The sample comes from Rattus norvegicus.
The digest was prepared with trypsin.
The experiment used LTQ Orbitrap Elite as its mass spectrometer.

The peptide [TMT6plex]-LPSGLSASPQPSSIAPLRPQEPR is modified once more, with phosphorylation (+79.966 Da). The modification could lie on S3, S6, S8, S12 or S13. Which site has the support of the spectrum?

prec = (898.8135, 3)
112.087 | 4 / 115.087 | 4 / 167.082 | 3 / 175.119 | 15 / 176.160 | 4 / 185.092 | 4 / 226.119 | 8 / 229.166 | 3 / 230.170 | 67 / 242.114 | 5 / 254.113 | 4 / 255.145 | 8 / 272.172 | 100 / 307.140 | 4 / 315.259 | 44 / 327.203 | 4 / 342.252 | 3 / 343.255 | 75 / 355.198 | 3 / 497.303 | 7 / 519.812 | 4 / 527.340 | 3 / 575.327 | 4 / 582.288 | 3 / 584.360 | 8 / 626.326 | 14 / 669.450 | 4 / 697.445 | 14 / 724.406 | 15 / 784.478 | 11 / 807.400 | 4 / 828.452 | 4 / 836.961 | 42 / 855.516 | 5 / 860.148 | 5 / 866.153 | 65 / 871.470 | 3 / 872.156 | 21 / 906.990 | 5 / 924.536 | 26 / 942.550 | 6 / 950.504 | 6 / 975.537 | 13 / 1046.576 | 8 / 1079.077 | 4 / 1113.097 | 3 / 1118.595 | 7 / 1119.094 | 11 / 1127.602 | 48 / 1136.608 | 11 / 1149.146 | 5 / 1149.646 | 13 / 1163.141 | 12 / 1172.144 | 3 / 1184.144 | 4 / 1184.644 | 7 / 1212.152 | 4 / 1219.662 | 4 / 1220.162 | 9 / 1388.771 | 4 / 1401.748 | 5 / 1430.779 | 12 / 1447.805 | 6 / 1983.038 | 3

S8 is the modified position, so the peptide reads [TMT6plex]-LPSGLSAS[Phospho]PQPSSIAPLRPQEPR. Ion(s) b6 at 784.478 and b7 at 855.516: match for S8, no match for S6. A modification at S8 accounts for y13++ at 724.406, y15++ at 836.961 and y13 at 1447.805, whereas one at S12 does not. It is S8, and not S3, that fits b4 at 584.360, b5 at 697.445 and b6 at 784.478.

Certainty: 99%
Ion assignments: y2 (272.17); b1 (343.26); intact tag (230.17); parent-H3PO4+++ (866.15); y22-H3PO4++ (1127.60); a1 (315.26); y15++ (836.96); b8-H3PO4 (924.54); y1 (175.12); y13++ (724.41); b5 (697.45); y5 (626.33); b10-H3PO4 (1149.65); y8-NH3 (975.54); y13-NH3 (1430.78); b21-H3PO4++ (1163.14); b6 (784.48); y2-NH3 (255.15); b4 (584.36); internal-PQ (226.12); y9-NH3 (1046.58); y18-H3PO4++ (950.50); y13 (1447.81); b7 (855.52); y17-H3PO4++ (906.99); internal-PSG (242.11); y15-NH3++ (828.45); a5 (669.45); internal-PS (185.09); imm R-NH3 (112.09); y21-H3PO4++ (1079.08); b3 (527.34); internal-PSGL (355.20); internal-PS-H2O (167.08); y16-H3PO4++ (871.47)